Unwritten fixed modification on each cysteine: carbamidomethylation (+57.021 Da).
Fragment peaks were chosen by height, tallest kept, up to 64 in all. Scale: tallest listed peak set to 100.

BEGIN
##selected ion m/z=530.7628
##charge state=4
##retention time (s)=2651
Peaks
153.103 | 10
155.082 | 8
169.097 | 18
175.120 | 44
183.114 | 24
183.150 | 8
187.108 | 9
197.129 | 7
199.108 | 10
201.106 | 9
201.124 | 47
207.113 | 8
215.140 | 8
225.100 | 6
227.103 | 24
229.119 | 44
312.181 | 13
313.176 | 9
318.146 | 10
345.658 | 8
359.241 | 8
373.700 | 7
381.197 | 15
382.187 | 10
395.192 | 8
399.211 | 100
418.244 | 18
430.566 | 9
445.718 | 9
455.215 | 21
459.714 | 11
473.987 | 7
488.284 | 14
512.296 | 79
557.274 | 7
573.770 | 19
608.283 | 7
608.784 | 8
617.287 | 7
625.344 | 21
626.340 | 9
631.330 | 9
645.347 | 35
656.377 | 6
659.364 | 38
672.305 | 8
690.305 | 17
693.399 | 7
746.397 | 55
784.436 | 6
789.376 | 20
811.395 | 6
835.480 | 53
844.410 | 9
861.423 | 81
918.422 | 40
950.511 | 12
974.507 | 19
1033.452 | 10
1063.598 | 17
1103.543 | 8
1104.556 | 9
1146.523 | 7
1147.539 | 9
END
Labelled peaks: internal-PG 155.082, y1 175.120, a2 201.124, internal-SH 225.100, b2 229.119, y2 312.181, internal-PGY 318.146, y6^2 373.700, y3-H2O 381.197, y3-NH3 382.187, y3 399.211, b8^2 459.714, y4 512.296, b10^2 573.770, y5 659.364, y6 746.397, y7 861.423, b8 918.422, y8 974.507, y9 1103.543, y9 isotope 1104.556
Top candidate: IDPGYKEDVEIDSFISHR
Reliability: secure
Precursor error: -0.0 ppm | Share of listed intensity explained: 55% | Backbone bonds with an ion: 11 of 17 | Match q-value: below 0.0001 | Observed mass: 2119.022 Da | Stretches of unproven order: I1-D2, P3-D8

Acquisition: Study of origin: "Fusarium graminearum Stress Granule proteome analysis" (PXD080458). The sample was sourced from Fusarium graminearum. Sample conditions: extract: stress granule-enriched fraction. Enzymatic digestion was performed using trypsin. MS instrument: Q Exactive.